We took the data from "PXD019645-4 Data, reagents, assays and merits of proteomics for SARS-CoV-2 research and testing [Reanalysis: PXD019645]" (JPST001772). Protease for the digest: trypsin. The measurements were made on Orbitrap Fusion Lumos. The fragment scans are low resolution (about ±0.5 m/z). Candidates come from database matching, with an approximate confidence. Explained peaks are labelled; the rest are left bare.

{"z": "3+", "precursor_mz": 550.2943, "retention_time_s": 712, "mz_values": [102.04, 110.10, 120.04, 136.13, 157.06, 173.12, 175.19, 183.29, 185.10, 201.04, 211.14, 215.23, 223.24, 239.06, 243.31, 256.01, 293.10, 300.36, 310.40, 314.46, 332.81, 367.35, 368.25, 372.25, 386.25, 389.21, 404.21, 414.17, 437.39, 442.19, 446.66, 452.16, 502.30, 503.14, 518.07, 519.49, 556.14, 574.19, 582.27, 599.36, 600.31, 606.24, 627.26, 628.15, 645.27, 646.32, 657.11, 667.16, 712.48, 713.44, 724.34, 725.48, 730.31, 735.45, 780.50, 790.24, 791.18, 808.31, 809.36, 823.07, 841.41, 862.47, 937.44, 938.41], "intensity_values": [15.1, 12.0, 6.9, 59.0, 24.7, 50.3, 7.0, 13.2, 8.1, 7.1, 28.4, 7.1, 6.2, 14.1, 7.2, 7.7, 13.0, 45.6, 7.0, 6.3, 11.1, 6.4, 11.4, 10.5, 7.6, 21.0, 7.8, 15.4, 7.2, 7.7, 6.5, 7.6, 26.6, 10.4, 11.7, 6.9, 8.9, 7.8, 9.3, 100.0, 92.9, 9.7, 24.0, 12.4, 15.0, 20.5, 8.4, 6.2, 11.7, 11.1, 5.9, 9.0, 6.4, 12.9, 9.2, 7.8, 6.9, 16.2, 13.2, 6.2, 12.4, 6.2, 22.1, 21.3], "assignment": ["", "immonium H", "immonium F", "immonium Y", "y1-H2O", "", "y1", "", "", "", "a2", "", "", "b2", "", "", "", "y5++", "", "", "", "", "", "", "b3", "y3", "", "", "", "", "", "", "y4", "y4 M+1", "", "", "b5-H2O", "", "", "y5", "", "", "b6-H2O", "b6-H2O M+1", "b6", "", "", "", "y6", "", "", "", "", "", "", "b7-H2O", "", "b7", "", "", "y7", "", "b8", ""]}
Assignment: THFSTAYELPLLTR
Chance of being right: 0.99
Calculated mass: 1647.8621 Da | Cleavages seen: 9 of 13 | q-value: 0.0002 | Neutral mass: 1647.861 Da | Order not fixed by the main ion series: T1-H2, S4-A6, L12-T13